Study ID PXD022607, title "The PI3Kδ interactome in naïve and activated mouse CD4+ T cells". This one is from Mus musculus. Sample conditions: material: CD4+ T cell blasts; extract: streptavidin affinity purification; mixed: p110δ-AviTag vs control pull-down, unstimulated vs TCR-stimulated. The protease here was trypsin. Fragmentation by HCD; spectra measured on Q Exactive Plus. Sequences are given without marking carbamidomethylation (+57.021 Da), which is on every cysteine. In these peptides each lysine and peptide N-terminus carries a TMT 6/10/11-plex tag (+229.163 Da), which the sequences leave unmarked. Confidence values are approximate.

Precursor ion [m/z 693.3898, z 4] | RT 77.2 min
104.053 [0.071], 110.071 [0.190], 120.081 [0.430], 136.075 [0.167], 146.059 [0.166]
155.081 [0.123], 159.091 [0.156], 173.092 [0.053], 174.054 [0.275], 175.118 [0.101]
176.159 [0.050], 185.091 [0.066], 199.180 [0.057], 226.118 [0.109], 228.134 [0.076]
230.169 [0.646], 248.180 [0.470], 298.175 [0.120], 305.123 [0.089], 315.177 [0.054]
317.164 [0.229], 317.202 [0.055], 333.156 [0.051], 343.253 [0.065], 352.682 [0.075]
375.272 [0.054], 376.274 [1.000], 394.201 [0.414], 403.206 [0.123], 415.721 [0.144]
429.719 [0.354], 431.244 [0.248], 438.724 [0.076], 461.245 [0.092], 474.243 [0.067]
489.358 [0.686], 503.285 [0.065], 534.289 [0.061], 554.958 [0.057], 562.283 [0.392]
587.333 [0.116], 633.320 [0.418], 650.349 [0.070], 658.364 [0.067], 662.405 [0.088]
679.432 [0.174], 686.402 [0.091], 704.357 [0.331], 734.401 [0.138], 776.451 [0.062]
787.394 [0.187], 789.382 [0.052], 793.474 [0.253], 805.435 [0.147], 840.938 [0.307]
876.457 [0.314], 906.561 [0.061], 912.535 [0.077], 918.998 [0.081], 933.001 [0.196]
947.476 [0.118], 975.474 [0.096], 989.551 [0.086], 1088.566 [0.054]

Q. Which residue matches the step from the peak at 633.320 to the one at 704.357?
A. The two peaks differ by 71.037; this matches alanine (A), residue mass 71.037.

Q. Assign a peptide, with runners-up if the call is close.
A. SNMAATAAFNKDALLNW[+3.9949]LK
Match confidence: fairly confident

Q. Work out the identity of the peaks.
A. {"376.27": "y1", "489.36": "y2", "230.17": "whole tag", "120.08": "imm. F", "633.32": "b4", "562.28": "b3", "704.36": "b5", "840.94": "b12(2+)", "793.47": "y4", "431.24": "b2", "933.00": "b14(2+)", "787.39": "b6-18", "679.43": "y3", "159.09": "imm. W", "734.40": "internal-FNKD", "155.08": "internal-AT-18", "947.48": "b8", "587.33": "internal-NKD", "305.12": "internal-NW[+3.9949]", "662.41": "y3-17", "912.54": "y11(2+)", "228.13": "internal-LN", "104.05": "imm. M", "776.45": "y4-17", "534.29": "a3", "906.56": "y5", "317.20": "b1", "173.09": "internal-AT", "333.16": "internal-AFN"}

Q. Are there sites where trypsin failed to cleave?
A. 1, namely after K11.

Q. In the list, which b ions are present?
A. b1, b2, b3, b4, b5, b8, b12 and b14.

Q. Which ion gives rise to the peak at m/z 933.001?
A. m/z 933.001: b14(2+), the first 14 residues (SNMAATAAFNKDAL), charge 2+.

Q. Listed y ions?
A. y1, y2, y3, y4, y5 and y11.